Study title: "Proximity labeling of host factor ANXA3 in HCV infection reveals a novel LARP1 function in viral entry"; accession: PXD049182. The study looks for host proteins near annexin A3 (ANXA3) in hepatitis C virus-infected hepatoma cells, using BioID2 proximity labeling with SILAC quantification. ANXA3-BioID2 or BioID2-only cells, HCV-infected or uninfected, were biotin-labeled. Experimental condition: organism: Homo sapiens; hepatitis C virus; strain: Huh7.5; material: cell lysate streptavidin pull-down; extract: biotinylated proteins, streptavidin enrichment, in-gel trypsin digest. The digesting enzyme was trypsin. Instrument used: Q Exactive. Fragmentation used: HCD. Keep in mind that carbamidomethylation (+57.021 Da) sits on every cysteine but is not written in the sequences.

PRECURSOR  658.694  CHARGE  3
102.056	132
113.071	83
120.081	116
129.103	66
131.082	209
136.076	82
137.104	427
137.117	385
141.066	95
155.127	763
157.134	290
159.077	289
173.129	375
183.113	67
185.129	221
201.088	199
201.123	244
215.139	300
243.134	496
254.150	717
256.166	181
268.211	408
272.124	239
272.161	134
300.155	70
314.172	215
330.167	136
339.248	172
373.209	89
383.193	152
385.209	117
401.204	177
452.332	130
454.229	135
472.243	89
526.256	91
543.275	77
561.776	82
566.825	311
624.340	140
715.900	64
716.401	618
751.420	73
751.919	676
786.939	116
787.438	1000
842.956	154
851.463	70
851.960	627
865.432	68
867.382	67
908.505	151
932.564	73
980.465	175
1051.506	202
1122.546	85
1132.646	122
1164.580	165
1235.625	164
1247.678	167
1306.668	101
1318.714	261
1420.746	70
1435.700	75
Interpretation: ASLEAAIADAEQR[Label:13C(6)15N(4)]GELAIK[Label:13C(6)15N(2)]
Probability correct: 99%
Other possibilities: n/a
PTMs: a heavy SILAC label on R13 and a heavy SILAC label on K19
Elemental formula: C71[13C]12H142N18[15N]6O30
Theoretical neutral mass: 1973.0548 Da
Bonds covered: 13 of 18
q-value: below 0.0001
Protein: Keratin, type II cytoskeletal 8 (KRT8, P05787)
Protein positions: 329-347
Residues whose order the peaks leave open: A1-S2, A10-E11, Q12-E15
Assignments:
102.056	132 imm. E
113.071	83 ?
120.081	116 ?
129.103	66 ?
131.082	209 a2
136.076	82 ?
137.104	427 ?
137.117	385 y1-H2O
141.066	95 b2-H2O
155.127	763 y1
157.134	290 internal AI-CO
159.077	289 b2
173.129	375 internal SL-CO
183.113	67 internal SL-H2O
185.129	221 internal AI
201.088	199 internal EA
201.123	244 internal SL
215.139	300 internal LE-CO
243.134	496 internal LE
254.150	717 b3-H2O
256.166	181 internal AAI
268.211	408 y2
272.124	239 internal EAA
272.161	134 b3
300.155	70 internal IAD
314.172	215 internal LEA
330.167	136 internal SLE
339.248	172 y3
373.209	89 a4
383.193	152 b4-H2O
385.209	117 internal LEAA
401.204	177 b4
452.332	130 y4
454.229	135 b5-H2O
472.243	89 b5
526.256	91 ?
543.275	77 b6
561.776	82 ?
566.825	311 y10++
624.340	140 y11++
715.900	64 ?
716.401	618 y13++
751.420	73 ?
751.919	676 y14++
786.939	116 ?
787.438	1000 y15++
842.956	154 y16-H2O++
851.463	70 ?
851.960	627 y16++
865.432	68 ?
867.382	67 ?
908.505	151 y17++
932.564	73 y8
980.465	175 ?
1051.506	202 ?
1122.546	85 ?
1132.646	122 y10
1164.580	165 ?
1235.625	164 ?
1247.678	167 y11
1306.668	101 ?
1318.714	261 y12
1420.746	70 ?
1435.700	75 ?